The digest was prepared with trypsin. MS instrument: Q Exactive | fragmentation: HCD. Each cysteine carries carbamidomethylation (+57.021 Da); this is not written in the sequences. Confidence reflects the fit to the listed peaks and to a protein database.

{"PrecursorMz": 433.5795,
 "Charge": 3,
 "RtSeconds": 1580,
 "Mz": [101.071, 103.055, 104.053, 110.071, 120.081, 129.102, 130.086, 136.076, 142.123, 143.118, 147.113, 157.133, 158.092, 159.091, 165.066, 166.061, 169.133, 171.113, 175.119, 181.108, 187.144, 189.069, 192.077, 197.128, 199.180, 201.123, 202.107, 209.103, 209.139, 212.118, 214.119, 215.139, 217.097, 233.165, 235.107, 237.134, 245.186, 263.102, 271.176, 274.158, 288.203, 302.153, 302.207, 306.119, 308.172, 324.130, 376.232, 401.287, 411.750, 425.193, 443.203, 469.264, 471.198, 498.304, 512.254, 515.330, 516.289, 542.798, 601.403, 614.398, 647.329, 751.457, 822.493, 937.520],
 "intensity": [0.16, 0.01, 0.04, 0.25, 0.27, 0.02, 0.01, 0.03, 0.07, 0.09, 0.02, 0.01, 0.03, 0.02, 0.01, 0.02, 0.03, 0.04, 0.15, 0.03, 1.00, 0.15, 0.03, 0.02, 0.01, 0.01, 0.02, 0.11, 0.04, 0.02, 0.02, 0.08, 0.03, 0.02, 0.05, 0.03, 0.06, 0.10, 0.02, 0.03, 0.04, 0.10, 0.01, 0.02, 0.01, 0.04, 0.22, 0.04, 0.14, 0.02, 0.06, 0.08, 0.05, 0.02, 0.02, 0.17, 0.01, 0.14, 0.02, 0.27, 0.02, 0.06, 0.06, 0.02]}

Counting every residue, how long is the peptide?
The peptide has 11 residues.

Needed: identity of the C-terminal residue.
That is arginine (R).

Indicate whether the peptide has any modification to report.
None to report.

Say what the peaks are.
175.119 = y1, 288.203 = y2, 401.287 = y3, 515.330 = y4, 614.398 = y5, 751.457 = y6, 376.232 = y6++, 822.493 = y7, 411.750 = y7++, 937.520 = y8, 469.264 = y8++, 542.798 = y9++, 215.139 = b2, 158.092 = y1-NH3, 271.176 = y2-NH3, 498.304 = y4-NH3, 197.128 = b2-H2O, 187.144 = a2, 181.108 = int(AH-CO), 209.103 = int(AH), 209.139 = int(HV-CO), 214.119 = int(VN), 235.107 = int(FD-CO), 237.134 = int(HV), 263.102 = int(FD), 308.172 = int(AHV), 324.130 = int(DAH), 471.198 = int(FDAH), 110.071 = immonium H, 120.081 = immonium F

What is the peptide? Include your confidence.
1) TLFDAHVNLLR | confident

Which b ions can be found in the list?
b2.

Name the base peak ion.
It is a2 at m/z 187.144: the first 2 residues (TL), charge 1+, minus CO.